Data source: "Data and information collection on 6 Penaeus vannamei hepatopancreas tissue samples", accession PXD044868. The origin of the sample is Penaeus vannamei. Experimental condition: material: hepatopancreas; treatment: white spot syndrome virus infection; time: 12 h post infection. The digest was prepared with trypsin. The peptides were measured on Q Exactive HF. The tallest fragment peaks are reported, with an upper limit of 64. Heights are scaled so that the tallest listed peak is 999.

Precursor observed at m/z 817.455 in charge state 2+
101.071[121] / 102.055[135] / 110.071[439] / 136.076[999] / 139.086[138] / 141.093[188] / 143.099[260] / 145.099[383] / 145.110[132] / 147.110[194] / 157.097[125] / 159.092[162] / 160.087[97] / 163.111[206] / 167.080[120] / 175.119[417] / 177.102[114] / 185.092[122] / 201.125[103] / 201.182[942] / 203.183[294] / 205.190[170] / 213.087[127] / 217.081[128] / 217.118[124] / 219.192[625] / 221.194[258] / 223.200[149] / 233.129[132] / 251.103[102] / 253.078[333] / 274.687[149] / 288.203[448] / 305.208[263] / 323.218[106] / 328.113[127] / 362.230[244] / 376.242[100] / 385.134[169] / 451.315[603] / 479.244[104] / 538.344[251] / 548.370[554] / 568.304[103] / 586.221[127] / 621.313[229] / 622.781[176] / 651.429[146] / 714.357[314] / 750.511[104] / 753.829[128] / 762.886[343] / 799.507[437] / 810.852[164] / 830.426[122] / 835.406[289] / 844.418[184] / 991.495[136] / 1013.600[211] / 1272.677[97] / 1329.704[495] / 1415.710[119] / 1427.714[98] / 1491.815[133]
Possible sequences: {"[iTRAQ8plex]-GSGDVDVGLLELR": 0.99}
Elemental formula: C63[13C]7H120N19[15N]O24
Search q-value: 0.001
Protein match: Putative ribosome-binding protein 1 isoform X4 (C7M84_002150, A0A3R7N799)
Position in protein: 211-223
Organism: Penaeus vannamei
Precursor neutral mass: 1632.895 Da
Residues whose order the peaks leave open: S2-D4, V5-D6, V7-G8, L9-E11
Matched peaks: 102.06 imm E; 175.12 y1; 288.20 y2; 362.23 b1; 621.31 b4; 799.51 y7; 835.41 b6; 991.50 b8; 1013.60 y9; 1272.68 y12